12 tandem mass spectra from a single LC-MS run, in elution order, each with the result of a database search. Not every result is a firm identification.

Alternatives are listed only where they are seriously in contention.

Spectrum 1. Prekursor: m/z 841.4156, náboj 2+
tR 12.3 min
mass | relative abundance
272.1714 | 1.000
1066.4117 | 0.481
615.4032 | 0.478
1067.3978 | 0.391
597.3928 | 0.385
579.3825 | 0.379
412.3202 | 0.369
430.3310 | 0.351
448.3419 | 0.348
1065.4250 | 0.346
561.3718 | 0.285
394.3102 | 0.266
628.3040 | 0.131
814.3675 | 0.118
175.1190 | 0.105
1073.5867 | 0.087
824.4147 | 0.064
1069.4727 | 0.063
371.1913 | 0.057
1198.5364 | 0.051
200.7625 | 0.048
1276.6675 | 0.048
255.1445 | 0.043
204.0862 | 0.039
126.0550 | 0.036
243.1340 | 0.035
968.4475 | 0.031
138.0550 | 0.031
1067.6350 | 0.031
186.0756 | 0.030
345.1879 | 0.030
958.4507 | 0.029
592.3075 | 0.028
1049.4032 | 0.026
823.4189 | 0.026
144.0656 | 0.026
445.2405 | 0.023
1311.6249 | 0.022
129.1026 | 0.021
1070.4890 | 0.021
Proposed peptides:
#1 IEQIETTDTNSTTTK [strong, 90%]
Mass error: +6.7 ppm
Bonds covered: 4 of 14
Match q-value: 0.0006
Source protein: Uncharacterized protein LOC727239 (LOC727239, A0A7M7ML58)
Residues the ladder does not order: I1-E2, E5-T6, T7-K15
Ions assigned: 129.1026 y1-H2O | 243.1340 b2 | 371.1913 b3 | 968.4475 y9 | 1198.5364 y11 | 1311.6249 y12

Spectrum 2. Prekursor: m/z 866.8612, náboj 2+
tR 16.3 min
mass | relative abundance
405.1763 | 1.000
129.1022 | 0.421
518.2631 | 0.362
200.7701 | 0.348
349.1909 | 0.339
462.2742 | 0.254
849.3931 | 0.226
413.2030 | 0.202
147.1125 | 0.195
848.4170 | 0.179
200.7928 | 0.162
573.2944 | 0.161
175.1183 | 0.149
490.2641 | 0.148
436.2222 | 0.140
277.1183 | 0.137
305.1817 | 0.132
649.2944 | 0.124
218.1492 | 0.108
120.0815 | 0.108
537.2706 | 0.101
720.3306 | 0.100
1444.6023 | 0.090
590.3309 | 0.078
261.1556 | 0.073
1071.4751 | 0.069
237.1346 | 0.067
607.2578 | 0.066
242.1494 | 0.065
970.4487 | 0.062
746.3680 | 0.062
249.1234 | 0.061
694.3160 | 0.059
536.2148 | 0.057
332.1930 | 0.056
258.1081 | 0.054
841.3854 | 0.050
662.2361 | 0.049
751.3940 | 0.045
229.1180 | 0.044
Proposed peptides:
#1 KC(+57.02)DEETEFTC(+57.02)TANK [strong, 90%]
Mass error: -0.1 ppm
Bonds covered: 7 of 13
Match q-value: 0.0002
Source protein: Low-density lipoprotein receptor-related protein 2 isoform X1 (LOC552358, A0A7M7MMM4)
Residues the ladder does not order: K1-C2, D3-E5, T6-E7, T9-T11
Ions assigned: 120.0815 Imm-F | 129.1022 y1-H2O | 147.1125 y1 | 261.1556 y2 | 332.1930 y3 | 662.2361 b5 | 694.3160 y6 | 841.3854 y7 | 1071.4751 y9 | 1444.6023 y12

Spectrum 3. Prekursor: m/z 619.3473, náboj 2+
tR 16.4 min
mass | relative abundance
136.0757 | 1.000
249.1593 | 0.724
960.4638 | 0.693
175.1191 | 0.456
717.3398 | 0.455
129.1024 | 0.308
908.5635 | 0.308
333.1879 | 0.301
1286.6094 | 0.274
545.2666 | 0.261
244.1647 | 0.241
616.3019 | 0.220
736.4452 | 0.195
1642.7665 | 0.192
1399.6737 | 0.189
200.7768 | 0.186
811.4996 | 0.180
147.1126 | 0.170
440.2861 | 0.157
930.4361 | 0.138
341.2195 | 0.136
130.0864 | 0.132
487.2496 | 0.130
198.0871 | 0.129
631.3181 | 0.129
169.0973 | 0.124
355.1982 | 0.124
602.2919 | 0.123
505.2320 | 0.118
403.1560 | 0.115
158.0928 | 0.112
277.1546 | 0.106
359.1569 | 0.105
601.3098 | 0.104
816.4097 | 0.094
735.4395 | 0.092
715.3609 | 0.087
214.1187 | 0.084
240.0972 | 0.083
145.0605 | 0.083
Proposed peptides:
#1 SNQPPVLVANAK [strong, 90%]
Mass error: -2.1 ppm
Bonds covered: 3 of 11
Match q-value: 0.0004
Source protein: Flocculation protein FLO11 isoform X1 (409093, A0A7M7M101)
Residues the ladder does not order: S1-Q3, P5-A11
Ions assigned: 129.1024 y1-H2O | 130.0864 y1-NH3 | 147.1126 y1 | 811.4996 y8 | 908.5635 y9
Apparently also in the isolation window: YLGSTEVDQPK [z=2] - 244.1647 y2 | 277.1546 b2 | 487.2496 y4 | 715.3609 y6 | 816.4097 y7 | 960.4638 y9

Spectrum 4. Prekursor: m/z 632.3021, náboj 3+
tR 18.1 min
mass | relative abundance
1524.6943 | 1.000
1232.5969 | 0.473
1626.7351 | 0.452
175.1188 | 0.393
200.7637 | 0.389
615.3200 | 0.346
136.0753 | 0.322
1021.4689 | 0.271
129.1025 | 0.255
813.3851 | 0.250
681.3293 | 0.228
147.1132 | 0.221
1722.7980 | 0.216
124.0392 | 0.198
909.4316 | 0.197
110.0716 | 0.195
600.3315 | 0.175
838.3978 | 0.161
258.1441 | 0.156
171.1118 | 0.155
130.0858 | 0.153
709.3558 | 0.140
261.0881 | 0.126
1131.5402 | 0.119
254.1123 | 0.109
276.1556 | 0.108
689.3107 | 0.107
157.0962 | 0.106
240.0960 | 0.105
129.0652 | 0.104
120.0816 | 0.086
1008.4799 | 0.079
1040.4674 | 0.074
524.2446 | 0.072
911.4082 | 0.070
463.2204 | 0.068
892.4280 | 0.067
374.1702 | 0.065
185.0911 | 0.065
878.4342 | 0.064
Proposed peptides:
#1 ATPTYETGNALDRGESGR [strong, 90%]
Mass error: +1.5 ppm
Bonds covered: 7 of 17
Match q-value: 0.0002
Source protein: Fibrillin-2 (LOC100577456, A0A7M7MRJ5)
Residues the ladder does not order: A1-T2, G8-G17
Ions assigned: 136.0753 Imm-Y | 175.1188 y1 | 463.2204 int(TPTY) | 681.3293 y13++ | 813.3851 y15++ | 1131.5402 y11 | 1232.5969 y12 | 1524.6943 y14 | 1722.7980 y16

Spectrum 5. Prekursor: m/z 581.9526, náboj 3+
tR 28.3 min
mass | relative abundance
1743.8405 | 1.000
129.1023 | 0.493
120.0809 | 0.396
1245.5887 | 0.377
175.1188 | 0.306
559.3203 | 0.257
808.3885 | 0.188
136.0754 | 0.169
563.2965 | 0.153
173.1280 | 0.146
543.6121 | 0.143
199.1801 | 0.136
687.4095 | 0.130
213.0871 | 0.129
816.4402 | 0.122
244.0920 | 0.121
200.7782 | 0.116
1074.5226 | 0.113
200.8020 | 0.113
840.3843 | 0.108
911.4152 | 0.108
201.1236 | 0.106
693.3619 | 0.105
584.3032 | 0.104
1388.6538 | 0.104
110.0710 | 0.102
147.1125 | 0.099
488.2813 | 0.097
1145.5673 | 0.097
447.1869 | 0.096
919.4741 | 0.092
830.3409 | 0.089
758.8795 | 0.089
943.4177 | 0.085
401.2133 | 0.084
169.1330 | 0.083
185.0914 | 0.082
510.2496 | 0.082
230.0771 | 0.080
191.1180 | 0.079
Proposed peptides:
#1 DNLRPEGEFERPER [strong, 90%]
Mass error: +1.4 ppm
Bonds covered: 7 of 13
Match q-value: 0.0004
Source protein: Titin isoform X1 (LOC408677, A0A7M7GXZ5)
Residues the ladder does not order: L3-R4, P5-E6, G7-E8, F9-R11, P12-E13
Ions assigned: 120.0809 Imm-F | 175.1188 y1 | 230.0771 b2 | 401.2133 y3 | 510.2496 y8++ | 543.6121 y13+++ | 911.4152 b8 | 1245.5887 y10 | 1743.8405 prec

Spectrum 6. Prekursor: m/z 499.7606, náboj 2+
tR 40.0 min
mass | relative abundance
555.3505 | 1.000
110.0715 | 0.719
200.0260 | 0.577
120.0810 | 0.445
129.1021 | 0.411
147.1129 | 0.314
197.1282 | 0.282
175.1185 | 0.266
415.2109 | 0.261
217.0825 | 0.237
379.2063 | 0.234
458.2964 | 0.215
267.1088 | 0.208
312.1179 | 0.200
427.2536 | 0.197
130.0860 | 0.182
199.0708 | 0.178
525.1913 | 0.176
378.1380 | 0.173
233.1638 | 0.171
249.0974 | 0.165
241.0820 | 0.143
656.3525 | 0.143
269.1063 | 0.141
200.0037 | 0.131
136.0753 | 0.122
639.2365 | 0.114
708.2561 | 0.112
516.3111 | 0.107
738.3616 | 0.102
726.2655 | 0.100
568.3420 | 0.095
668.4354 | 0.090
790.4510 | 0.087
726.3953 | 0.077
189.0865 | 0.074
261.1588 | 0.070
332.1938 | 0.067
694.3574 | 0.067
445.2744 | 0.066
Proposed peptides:
#1 (-17.03)-QLEEALNAK [strong, 85%]
Mass error: -1.4 ppm
Bonds covered: 4 of 8
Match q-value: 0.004
Source protein: Kinectin isoform X1 (LOC409414, A0A7M7L2R2)
Residues the ladder does not order: Q1-E4, N7-A8
Ions assigned: 129.1021 y1-H2O | 130.0860 y1-NH3 | 147.1129 y1 | 197.1282 a2 | 332.1938 y3 | 445.2744 y4 | 516.3111 y5

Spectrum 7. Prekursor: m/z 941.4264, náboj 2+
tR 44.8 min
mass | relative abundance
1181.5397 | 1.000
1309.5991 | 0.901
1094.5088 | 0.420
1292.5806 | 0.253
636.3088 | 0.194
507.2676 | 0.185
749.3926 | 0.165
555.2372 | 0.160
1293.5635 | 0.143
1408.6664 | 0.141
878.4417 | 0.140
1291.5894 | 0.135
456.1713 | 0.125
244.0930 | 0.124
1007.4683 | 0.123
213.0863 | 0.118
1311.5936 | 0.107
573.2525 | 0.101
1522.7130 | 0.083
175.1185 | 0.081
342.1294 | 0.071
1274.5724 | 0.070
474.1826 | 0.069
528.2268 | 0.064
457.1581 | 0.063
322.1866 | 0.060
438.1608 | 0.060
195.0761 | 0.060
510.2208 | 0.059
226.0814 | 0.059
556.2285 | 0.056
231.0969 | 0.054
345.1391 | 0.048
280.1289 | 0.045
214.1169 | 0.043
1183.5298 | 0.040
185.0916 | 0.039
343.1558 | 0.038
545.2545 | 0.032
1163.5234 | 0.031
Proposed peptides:
#1 ETENVQSSEEIENAFR [very strong, 99%]
Mass error: -0.3 ppm
Bonds covered: 13 of 15
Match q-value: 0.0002
Source protein: Spectrin alpha chain isoform X1 (551291, A0A7M7IGA1)
Residues the ladder does not order: E1-T2, N13-A14
Ions assigned: 175.1185 y1 | 213.0863 b2-H2O | 214.1169 int(NV) | 226.0814 int(EN-H2O) | 231.0969 b2 | 244.0930 int(EN) | 322.1866 y2 | 342.1294 b3-H2O | 345.1391 int(TEN) | 456.1713 b4-H2O | 457.1581 b4-NH3 | 474.1826 b4 | 507.2676 y4 | 545.2545 a5 | 555.2372 b5-H2O | 556.2285 b5-NH3 | 573.2525 b5 | 636.3088 y5 | 749.3926 y6 | 878.4417 y7 | 1007.4683 y8 | 1094.5088 y9 | 1163.5234 y10-H2O | 1181.5397 y10 | 1291.5894 y11-H2O | 1292.5806 y11-NH3 | 1309.5991 y11 | 1408.6664 y12 | 1522.7130 y13

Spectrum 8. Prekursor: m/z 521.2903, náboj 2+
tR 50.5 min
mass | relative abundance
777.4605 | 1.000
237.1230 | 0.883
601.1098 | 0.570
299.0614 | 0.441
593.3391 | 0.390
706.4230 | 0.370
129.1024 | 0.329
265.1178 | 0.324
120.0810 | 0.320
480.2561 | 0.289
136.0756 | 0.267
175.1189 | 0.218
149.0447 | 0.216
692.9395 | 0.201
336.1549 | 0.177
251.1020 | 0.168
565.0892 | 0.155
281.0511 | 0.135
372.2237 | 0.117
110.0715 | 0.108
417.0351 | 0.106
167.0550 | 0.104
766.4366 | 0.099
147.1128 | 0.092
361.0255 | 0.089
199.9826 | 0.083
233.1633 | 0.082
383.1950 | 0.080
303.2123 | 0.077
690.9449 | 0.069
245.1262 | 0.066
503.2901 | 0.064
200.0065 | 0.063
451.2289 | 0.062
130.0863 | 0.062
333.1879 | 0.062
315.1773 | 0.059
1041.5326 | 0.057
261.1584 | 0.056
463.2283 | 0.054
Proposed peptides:
#1 TYALLFASR [very strong, 99%]
Mass error: +0.5 ppm
Bonds covered: 6 of 8
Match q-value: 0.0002
Source protein: Peroxisomal multifunctional enzyme type 2 (LOC409986, A0A7M7H4U4)
Residues the ladder does not order: T1-Y2, A7-S8
Ions assigned: 120.0810 Imm-F | 136.0756 Imm-Y | 175.1189 y1 | 233.1633 int(LF-CO) | 237.1230 a2 | 245.1262 y2-NH3 | 261.1584 int(LF) | 265.1178 b2 | 315.1773 y3-H2O | 333.1879 y3 | 336.1549 b3 | 463.2283 y4-NH3 | 480.2561 y4 | 593.3391 y5 | 706.4230 y6 | 777.4605 y7

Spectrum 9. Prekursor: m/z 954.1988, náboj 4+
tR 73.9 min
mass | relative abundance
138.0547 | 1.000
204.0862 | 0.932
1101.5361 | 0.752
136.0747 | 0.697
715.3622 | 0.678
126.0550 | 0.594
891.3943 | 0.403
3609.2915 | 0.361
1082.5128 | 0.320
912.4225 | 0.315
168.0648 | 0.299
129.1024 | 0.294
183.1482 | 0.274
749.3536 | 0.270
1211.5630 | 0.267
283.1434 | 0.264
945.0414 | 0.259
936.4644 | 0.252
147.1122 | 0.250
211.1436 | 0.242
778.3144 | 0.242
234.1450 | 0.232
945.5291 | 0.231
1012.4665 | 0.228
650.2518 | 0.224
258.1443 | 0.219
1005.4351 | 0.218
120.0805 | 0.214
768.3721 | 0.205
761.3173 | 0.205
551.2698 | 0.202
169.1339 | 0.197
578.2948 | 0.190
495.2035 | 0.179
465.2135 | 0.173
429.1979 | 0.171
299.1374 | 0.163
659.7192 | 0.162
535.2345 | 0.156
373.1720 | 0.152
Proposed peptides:
#1 STTTQSTQNSSLSPPHDSAWLDGLNSPLIQDEGDSK [weak, 60%]
Ions assigned: 129.1024 y1-H2O | 147.1122 y1 | 234.1450 y2 | 373.1720 b4-H2O | 535.2345 y5 | 551.2698 y10++ | 650.2518 y6 | 778.3144 y7 | 891.3943 y8 | 1101.5361 y10

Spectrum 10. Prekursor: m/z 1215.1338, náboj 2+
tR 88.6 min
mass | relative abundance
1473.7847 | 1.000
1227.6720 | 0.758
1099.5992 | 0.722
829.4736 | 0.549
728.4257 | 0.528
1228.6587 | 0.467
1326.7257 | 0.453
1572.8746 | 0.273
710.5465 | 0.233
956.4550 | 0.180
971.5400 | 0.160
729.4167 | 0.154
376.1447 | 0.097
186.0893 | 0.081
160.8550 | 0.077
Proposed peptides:
#1 ANLDSDQLVFVQGAAATPTELLR [strong, 90%]
Mass error: -2.8 ppm
Bonds covered: 9 of 22
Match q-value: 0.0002
Source protein: Uncharacterized protein LOC409180 isoform X1 (LOC409180, A0A7M7IMH5)
Residues the ladder does not order: A1-N2, L3-L8, G13-A14, P18-R23
Ions assigned: 186.0893 b2 | 728.4257 y6 | 829.4736 y7 | 956.4550 b9 | 971.5400 y9 | 1099.5992 y11 | 1227.6720 y12 | 1326.7257 y13 | 1473.7847 y14 | 1572.8746 y15

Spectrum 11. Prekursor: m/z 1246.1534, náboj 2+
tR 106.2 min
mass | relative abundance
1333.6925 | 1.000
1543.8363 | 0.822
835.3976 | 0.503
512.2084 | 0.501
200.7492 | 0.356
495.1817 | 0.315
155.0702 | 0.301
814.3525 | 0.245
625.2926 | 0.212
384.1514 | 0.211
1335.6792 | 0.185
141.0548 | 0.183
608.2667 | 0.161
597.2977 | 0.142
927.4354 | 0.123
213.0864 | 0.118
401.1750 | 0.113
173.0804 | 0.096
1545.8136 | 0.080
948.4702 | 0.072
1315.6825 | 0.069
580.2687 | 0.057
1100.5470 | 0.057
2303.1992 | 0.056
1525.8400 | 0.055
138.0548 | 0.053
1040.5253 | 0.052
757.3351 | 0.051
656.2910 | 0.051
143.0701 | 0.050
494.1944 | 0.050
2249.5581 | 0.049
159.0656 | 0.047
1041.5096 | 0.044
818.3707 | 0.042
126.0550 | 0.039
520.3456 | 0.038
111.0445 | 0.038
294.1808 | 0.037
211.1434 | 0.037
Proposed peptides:
#1 (-17.03)-QVLPDGNQIPLPPVLLGTYGSDSK [strong, 90%]
Mass error: -3.4 ppm
Bonds covered: 8 of 23
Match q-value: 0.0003
Source protein: Cytosolic non-specific dipeptidase (412393, A0A7M7R5Q5)
Residues the ladder does not order: Q1-Q8, P10-L11, P12-V14, Y19-K24
Ions assigned: 211.1434 int(LP) | 213.0864 int(PD) | 294.1808 int(PPV) | 384.1514 int(PDGN) | 512.2084 int(PDGNQ) | 520.3456 int(PPVLL) | 625.2926 int(PDGNQI) | 656.2910 y6 | 757.3351 y7 | 814.3525 y8 | 818.3707 b8-NH3 | 835.3976 b8 | 927.4354 y9 | 948.4702 b9 | 1040.5253 y10 | 1315.6825 y13-H2O | 1333.6925 y13 | 1335.6792 b13-NH3 | 1525.8400 y15-H2O | 1543.8363 y15

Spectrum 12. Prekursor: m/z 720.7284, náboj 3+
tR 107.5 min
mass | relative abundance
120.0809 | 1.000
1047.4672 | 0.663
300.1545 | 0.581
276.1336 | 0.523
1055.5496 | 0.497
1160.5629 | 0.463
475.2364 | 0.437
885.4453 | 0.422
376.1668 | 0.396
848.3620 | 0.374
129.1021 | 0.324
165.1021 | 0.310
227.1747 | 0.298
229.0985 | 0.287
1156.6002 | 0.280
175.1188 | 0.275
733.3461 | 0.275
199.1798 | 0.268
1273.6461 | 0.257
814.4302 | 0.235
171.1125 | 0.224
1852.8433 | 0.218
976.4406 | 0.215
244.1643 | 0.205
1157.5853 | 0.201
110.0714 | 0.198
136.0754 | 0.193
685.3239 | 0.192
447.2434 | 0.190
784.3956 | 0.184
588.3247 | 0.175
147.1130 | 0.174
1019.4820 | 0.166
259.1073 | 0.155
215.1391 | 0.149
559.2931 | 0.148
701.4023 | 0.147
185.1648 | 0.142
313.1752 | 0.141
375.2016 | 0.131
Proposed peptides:
#1 FQVILDVQQFKPDEINVK [weak, 60%]
Ions assigned: 120.0809 Imm-F | 129.1021 y1-H2O | 147.1130 y1 | 259.1073 b2-NH3 | 276.1336 b2 | 375.2016 b3 | 814.4302 y7
Apparently also in the isolation window: ADLIPMFVILAQDEQDSVR [z=3] - 175.1188 y1 | 300.1545 b3 | 733.3461 y6 | 1047.4672 y9 | 1273.6461 y11

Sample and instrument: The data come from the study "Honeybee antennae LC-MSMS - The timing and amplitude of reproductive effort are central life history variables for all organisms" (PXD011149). Species: Apis mellifera. Nurse bee antennae homogenized in liquid nitrogen, urea/thiourea/CHAPS lysis, trypsin digestion, high pH reversed-phase fractionation into 7 fractions; nano-LC-MS/MS on Q Exactive HF with EASY-nLC 1200; label-free quantification in PEAKS. Enzymatic digestion was performed using trypsin.